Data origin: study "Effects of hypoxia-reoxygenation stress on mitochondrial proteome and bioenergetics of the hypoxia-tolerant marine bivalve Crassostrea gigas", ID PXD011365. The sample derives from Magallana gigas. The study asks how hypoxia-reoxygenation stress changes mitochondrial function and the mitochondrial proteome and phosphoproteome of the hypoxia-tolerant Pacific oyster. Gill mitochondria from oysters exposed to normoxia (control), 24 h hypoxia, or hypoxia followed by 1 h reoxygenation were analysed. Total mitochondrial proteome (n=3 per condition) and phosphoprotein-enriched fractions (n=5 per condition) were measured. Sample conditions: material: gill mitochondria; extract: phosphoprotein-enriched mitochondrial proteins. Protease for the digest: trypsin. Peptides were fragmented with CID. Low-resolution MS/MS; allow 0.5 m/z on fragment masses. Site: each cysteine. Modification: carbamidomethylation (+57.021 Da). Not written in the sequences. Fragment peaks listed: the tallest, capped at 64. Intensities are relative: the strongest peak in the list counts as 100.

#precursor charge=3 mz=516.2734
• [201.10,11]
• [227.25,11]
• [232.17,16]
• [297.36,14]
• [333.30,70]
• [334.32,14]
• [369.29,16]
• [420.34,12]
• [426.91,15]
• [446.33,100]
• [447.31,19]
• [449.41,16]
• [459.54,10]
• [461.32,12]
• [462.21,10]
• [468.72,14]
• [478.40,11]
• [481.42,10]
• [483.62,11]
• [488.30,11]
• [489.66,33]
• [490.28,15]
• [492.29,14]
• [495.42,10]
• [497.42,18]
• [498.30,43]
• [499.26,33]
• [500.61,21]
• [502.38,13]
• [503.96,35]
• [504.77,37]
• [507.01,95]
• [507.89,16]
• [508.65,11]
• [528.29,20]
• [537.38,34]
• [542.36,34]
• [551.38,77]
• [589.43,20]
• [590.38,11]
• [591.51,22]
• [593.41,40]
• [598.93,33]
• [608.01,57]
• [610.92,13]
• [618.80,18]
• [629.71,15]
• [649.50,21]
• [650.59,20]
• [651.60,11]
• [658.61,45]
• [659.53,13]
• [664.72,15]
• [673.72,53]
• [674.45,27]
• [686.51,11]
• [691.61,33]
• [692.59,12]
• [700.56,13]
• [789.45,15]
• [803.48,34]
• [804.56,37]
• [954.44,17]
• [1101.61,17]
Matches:
1) TVMHLLDSGFITGR	99%
Molecular formula: C68H111N19O20S
Monoisotopic mass: 1545.7973 Da
Mass error: +0.7 ppm
Share of listed intensity explained: 43%
Bond coverage: 9 of 13
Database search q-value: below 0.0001
Residues the ladder does not order: T1-V2, M3-L5, G13-R14
Peaks accounted for: b2 (201.10), y2 (232.17), y5^2 (297.36), y3 (333.30), y7^2 (369.29), y8^2 (426.91), y4 (446.33), y4 iso1 (447.31), b8^2 (449.41), y9^2 (483.62), b10-H2O^2 (542.36), b10^2 (551.38), y5 (593.41), b11-H2O^2 (598.93), b11^2 (608.01), b12-H2O^2 (649.50), b12^2 (658.61), y12^2 (673.72), b9 (954.44), b10 (1101.61)